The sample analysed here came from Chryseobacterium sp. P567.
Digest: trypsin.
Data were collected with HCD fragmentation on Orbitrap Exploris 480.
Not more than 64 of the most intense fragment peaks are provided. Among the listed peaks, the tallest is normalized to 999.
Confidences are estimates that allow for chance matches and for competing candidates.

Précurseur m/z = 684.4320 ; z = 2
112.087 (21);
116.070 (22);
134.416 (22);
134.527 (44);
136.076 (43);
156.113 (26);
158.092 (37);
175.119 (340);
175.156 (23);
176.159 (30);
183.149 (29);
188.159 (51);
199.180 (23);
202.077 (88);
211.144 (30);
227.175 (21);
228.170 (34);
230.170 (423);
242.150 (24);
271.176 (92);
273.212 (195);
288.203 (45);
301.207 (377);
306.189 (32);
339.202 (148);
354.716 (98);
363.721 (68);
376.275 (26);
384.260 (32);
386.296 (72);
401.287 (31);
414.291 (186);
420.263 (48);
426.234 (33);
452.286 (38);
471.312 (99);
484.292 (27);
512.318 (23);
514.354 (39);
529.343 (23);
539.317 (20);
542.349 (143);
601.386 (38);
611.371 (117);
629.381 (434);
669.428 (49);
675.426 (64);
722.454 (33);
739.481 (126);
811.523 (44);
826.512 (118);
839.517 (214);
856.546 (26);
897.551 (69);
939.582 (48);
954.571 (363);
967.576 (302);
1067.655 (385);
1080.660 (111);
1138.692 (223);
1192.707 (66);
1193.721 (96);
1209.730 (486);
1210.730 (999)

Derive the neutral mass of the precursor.
Evaluating 2 × (m/z − 1.00728) gives 1366.849 Da.

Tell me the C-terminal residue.
Arginine, i.e. R.

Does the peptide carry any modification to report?
Yes. Modification entry: a TMT 6/10/11-plex tag on the N-terminus.

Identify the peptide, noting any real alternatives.
1) [+229.1629]-ALGASPLQIIR (confidence 99%)

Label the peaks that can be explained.
175.119 (y1+), 288.203 (y2+), 401.287 (y3+), 529.343 (y4+), 739.481 (y6+), 826.512 (y7+), 897.551 (y8+), 954.571 (y9+), 1067.655 (y10+), 301.207 (b1+), 414.291 (b2+), 471.312 (b3+), 542.349 (b4+), 629.381 (b5+), 839.517 (b7+), 967.576 (b8+), 1080.660 (b9+), 158.092 (y1-NH3+), 271.176 (y2-NH3+), 384.260 (y3-NH3+), 512.318 (y4-NH3+), 722.454 (y6-NH3+), 611.371 (b5-H2O+), 273.212 (a1+), 386.296 (a2+), 514.354 (a4+), 601.386 (a5+), 811.523 (a7+), 939.582 (a8+), 675.426 (precursor-H2O++), 183.149 (internal PL-CO), 199.180 (internal II-CO), 211.144 (internal PL), 227.175 (internal II), 242.150 (internal LQ), 339.202 (internal PLQ), 426.234 (internal SPLQ), 452.286 (internal PLQI), 112.087 (immonium R-NH3), 230.170 (intact tag)

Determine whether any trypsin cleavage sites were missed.
No site was missed.